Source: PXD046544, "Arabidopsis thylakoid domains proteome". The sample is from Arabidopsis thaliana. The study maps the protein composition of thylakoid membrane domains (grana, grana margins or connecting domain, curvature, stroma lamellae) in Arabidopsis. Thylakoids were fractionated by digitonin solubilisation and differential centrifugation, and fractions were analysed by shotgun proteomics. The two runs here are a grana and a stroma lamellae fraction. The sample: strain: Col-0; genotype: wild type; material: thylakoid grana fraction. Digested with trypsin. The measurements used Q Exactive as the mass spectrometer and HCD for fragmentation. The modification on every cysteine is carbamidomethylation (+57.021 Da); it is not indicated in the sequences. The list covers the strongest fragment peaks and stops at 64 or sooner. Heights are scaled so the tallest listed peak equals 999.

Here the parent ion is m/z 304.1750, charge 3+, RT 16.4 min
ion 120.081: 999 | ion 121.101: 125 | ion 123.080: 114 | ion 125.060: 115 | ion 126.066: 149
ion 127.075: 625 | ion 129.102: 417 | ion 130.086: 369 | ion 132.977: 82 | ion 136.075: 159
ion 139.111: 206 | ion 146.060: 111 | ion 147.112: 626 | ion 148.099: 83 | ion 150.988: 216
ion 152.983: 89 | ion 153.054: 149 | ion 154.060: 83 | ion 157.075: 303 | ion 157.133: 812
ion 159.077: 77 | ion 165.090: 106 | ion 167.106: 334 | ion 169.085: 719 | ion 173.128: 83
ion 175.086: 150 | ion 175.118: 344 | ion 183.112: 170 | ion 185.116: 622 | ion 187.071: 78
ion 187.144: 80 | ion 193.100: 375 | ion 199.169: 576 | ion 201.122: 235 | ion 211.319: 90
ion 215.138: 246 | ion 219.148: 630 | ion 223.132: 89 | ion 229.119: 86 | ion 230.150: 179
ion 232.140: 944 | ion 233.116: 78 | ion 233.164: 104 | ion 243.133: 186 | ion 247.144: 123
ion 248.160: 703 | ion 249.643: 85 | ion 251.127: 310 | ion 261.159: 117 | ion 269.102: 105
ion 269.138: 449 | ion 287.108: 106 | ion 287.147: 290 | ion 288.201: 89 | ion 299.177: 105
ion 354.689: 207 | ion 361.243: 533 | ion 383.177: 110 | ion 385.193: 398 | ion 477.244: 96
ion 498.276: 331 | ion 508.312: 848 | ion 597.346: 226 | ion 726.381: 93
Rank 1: ALEVIH(+15.99)GR (fairly confident, 90%)
Theoretical neutral mass: 909.5032 Da | Protein: Chlorophyll a-b binding protein 3, chloroplastic (LHCB3, Q9S7M0) | Organism: Arabidopsis thaliana | Measured neutral mass: 909.503 Da | Order taken from the database: A1-L2
Ion assignments:
ion 120.081: 999 "unassigned" | ion 121.101: 125 "unassigned" | ion 123.080: 114 "unassigned" | ion 125.060: 115 "unassigned" | ion 126.066: 149 "unassigned"
ion 127.075: 625 "unassigned" | ion 129.102: 417 "unassigned" | ion 130.086: 369 "unassigned" | ion 132.977: 82 "unassigned" | ion 136.075: 159 "unassigned"
ion 139.111: 206 "unassigned" | ion 146.060: 111 "unassigned" | ion 147.112: 626 "unassigned" | ion 148.099: 83 "unassigned" | ion 150.988: 216 "unassigned"
ion 152.983: 89 "unassigned" | ion 153.054: 149 "unassigned" | ion 154.060: 83 "unassigned" | ion 157.075: 303 "unassigned" | ion 157.133: 812 "a2+"
ion 159.077: 77 "unassigned" | ion 165.090: 106 "unassigned" | ion 167.106: 334 "unassigned" | ion 169.085: 719 "unassigned" | ion 173.128: 83 "unassigned"
ion 175.086: 150 "unassigned" | ion 175.118: 344 "y1+" | ion 183.112: 170 "unassigned" | ion 185.116: 622 "unassigned" | ion 187.071: 78 "unassigned"
ion 187.144: 80 "unassigned" | ion 193.100: 375 "y3++" | ion 199.169: 576 "unassigned" | ion 201.122: 235 "unassigned" | ion 211.319: 90 "unassigned"
ion 215.138: 246 "unassigned" | ion 219.148: 630 "unassigned" | ion 223.132: 89 "unassigned" | ion 229.119: 86 "unassigned" | ion 230.150: 179 "unassigned"
ion 232.140: 944 "y2+" | ion 233.116: 78 "unassigned" | ion 233.164: 104 "unassigned" | ion 243.133: 186 "unassigned" | ion 247.144: 123 "unassigned"
ion 248.160: 703 "unassigned" | ion 249.643: 85 "y4++" | ion 251.127: 310 "unassigned" | ion 261.159: 117 "unassigned" | ion 269.102: 105 "unassigned"
ion 269.138: 449 "unassigned" | ion 287.108: 106 "unassigned" | ion 287.147: 290 "unassigned" | ion 288.201: 89 "unassigned" | ion 299.177: 105 "y5++"
ion 354.689: 207 "y6-H2O++" | ion 361.243: 533 "unassigned" | ion 383.177: 110 "unassigned" | ion 385.193: 398 "y3+" | ion 477.244: 96 "unassigned"
ion 498.276: 331 "y4+" | ion 508.312: 848 "b5-H2O+" | ion 597.346: 226 "y5+" | ion 726.381: 93 "y6+"